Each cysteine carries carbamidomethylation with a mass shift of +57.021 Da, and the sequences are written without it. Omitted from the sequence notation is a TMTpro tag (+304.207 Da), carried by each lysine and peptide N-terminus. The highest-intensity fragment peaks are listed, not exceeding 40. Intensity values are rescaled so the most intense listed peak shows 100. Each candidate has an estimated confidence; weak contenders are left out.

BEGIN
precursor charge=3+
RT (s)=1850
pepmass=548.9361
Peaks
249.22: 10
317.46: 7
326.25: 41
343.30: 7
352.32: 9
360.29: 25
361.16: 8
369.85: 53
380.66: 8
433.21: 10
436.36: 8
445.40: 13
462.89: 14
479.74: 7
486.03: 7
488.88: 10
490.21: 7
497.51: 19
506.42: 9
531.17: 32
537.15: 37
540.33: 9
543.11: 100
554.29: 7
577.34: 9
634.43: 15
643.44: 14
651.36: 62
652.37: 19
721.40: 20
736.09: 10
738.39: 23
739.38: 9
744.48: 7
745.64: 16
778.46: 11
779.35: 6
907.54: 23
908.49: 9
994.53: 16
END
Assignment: QGSGSGQ(deam)SPGHGQR [secure]
Modified residues: deamidation on Q7 | Theoretical neutral mass: 1643.7936 Da | Matched intensity: 77% | From protein: Hornerin (HRNR, Q86YZ3) | Species: Homo sapiens | Stretches of unproven order: G12-Q13
Fragment matches:
y4²⁺	249.22
y6²⁺	326.25
y3-NH3	343.30
y3	360.29
y3 iso1	361.16
y7²⁺	369.85
b1	433.21
b7-H2O²⁺	445.40
y9²⁺	462.89
b8-H2O²⁺	488.88
b2	490.21
y10²⁺	506.42
precursor-H2O³⁺	543.11
y5	554.29
b3	577.34
b4	634.43
b11²⁺	643.44
y6	651.36
y6 iso1	652.37
b5	721.40
b13²⁺	736.09
y7	738.39
y7 iso1	739.38
b6	778.46
b6 iso1	779.35
b7	907.54
b7 iso1	908.49
b8	994.53

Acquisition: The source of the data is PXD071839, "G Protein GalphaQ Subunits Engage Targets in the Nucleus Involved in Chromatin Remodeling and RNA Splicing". Sampled organism(s): Homo sapiens. The enzyme used for digestion was trypsin. Measured on Orbitrap Fusion (CID). Fragment tolerance: 0.5 m/z.